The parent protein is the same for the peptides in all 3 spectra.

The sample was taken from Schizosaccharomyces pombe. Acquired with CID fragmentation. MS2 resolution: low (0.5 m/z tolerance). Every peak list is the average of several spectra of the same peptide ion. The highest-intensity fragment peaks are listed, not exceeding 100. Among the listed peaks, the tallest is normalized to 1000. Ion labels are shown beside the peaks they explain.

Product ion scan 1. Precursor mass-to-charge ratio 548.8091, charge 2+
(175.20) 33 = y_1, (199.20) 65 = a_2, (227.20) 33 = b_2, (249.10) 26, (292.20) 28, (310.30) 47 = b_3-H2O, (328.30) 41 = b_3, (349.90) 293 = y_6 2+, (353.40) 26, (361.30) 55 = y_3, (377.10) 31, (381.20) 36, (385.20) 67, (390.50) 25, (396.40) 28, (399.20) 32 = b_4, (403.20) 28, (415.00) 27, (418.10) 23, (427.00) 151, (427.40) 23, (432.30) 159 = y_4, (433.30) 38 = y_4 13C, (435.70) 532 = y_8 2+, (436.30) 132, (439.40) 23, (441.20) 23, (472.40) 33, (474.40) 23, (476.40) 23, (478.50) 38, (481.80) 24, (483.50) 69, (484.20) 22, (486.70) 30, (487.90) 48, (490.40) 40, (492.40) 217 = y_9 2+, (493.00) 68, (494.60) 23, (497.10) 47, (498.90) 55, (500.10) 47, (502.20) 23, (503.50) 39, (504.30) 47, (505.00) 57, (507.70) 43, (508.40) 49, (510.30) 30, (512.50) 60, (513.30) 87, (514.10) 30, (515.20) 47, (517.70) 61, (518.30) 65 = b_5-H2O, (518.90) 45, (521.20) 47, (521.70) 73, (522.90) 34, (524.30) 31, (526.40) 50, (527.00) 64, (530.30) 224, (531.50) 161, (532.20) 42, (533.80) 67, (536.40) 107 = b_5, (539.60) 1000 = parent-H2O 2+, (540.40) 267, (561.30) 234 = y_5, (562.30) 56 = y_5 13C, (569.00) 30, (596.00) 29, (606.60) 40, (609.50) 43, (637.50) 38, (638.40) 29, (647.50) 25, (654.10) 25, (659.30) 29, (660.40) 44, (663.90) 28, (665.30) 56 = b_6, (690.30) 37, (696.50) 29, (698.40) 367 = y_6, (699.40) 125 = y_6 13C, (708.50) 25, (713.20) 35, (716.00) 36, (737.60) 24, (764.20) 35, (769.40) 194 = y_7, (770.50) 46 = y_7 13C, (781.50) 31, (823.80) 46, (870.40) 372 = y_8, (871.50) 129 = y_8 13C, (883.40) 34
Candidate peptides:
- ILTAHEASVR (confidence 0.99)

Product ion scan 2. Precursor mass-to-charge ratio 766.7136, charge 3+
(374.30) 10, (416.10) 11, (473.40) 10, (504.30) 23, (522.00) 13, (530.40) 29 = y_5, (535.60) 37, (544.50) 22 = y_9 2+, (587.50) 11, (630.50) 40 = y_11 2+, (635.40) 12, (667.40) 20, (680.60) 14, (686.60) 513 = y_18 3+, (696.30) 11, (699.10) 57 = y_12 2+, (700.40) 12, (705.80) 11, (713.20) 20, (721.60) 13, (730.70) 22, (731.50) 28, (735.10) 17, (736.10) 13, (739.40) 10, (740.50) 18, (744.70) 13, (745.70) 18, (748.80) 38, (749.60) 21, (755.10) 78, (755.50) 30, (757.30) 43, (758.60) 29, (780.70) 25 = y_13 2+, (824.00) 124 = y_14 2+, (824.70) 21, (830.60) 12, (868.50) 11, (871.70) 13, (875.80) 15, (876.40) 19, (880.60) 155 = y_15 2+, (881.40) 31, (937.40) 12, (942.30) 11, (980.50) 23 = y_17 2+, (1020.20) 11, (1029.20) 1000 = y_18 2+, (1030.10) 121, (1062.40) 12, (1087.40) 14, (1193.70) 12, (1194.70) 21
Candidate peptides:
- QIPSILSYHGDQEYHGVQAR (confidence 0.99)

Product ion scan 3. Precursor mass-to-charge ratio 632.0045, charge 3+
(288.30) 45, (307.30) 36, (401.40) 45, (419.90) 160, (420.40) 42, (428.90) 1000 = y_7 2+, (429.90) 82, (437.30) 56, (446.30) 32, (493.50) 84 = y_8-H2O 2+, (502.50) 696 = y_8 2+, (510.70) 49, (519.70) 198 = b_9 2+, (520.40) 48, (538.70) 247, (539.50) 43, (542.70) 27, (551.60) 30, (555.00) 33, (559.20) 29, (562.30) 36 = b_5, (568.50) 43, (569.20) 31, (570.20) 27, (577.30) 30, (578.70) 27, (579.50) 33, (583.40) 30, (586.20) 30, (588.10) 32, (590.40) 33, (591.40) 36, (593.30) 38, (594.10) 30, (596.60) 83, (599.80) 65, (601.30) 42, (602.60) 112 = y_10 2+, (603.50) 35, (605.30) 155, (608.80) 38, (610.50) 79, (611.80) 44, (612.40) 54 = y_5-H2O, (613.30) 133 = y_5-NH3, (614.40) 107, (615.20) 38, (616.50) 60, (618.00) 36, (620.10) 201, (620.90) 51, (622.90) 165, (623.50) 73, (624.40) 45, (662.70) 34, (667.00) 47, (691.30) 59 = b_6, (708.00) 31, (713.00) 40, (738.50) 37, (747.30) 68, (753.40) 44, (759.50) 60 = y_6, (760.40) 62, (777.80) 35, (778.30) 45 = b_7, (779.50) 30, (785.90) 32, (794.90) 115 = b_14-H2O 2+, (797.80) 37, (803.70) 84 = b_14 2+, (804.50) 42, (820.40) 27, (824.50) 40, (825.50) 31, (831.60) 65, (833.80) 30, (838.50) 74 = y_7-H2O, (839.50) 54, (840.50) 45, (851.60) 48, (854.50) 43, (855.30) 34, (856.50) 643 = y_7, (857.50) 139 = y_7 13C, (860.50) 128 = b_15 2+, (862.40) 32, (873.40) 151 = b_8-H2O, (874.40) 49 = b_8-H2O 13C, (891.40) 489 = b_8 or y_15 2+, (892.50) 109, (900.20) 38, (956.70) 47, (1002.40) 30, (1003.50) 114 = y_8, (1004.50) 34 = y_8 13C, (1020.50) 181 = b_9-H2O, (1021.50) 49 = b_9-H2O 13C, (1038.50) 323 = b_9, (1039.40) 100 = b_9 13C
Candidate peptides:
- LTSLM[+15.9949]ESIFPEQTIIR (confidence 0.99)

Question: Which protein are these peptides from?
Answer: Heat shock protein 70 homolog C57A7.12 (SPAC57A7.12, P87142).

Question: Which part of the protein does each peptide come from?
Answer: QIPSILSYHGDQEYHGVQAR (57-76), ILTAHEASVR (137-146), LTSLMESIFPEQTIIR (370-385).

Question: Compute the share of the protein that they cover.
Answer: Residue count: 46 covered of 566 total (8%).